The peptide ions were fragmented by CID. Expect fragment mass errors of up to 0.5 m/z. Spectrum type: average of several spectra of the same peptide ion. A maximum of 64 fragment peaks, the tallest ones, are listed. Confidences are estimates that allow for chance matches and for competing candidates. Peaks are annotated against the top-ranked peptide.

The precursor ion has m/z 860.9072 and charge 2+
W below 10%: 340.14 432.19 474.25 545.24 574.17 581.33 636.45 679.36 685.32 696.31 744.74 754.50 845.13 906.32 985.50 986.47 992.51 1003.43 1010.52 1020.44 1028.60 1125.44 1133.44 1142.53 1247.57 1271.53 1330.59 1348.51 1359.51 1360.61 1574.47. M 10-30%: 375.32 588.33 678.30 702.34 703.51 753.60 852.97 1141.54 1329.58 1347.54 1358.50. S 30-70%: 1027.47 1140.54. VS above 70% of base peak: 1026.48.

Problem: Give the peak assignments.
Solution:
ion	m/z
y3 +NNK	375.32
y4 +V	474.25
y5 +N	588.33
y6 +N	702.34
y9 +PNL	1026.48
y10 +N	1140.54
y11 +M	1271.53
y11^2	636.45
y12 +S	1358.50
y13^2 +F	753.60
b5	581.33
b8 +NPN	906.32
b10 +LN	1133.44
b11 +N	1247.57
y6-NH3	685.32
b4-H2O	432.19
b6-NH3	678.30
b12-NH3	1329.58
b6-NH3 iso1	679.36
y6 iso1	703.51
y9 iso1	1027.47
y10 iso1	1141.54
b12-NH3 iso1	1330.59
y12 iso1	1359.51

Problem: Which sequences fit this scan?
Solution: NTFSMNPNLNNVNNK (confidence 0.99)

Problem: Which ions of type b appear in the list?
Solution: b5, b8, b10 and b11.

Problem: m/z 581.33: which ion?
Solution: At m/z 581.33 the ion is b5, which denotes the first 5 residues (NTFSM), charge 1+.

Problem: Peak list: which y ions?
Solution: y3, y4, y5, y6, y9, y10, y11, y12 and y13.